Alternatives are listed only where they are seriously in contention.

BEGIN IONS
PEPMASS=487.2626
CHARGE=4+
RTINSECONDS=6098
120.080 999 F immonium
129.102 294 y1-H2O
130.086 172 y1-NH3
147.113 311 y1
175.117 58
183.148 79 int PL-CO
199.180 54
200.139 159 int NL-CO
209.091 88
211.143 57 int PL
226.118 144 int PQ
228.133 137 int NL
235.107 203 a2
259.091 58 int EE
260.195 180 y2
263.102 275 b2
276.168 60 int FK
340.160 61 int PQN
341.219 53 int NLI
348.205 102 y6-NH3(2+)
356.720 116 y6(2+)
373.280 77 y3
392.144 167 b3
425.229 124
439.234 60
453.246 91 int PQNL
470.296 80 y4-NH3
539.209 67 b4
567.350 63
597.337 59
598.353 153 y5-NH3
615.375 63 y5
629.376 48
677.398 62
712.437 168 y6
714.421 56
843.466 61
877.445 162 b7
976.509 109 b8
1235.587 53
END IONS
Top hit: FDEFKPLVEEPQNLIK
Reliability: firm, 99%
PTMs: none
Theoretical neutral mass: 1945.0197 Da
Precursor mass error: +0.8 ppm
Intensity explained: 85%
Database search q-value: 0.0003
Protein match: Albumin (ALB, P02768)
Organism: Homo sapiens
Cleavage: one end was not made by the enzyme
Order not fixed by the main ion series: F1-D2, K5-L7, Q12-N13

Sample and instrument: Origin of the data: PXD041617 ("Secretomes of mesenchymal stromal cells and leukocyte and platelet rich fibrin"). Sample source (organism): Homo sapiens. Sample details: material: L-PRF conditioned medium; extract: conditioned medium, 3 kDa ultrafiltration. Enzyme: trypsin. Data were collected with HCD fragmentation on LTQ Orbitrap Elite.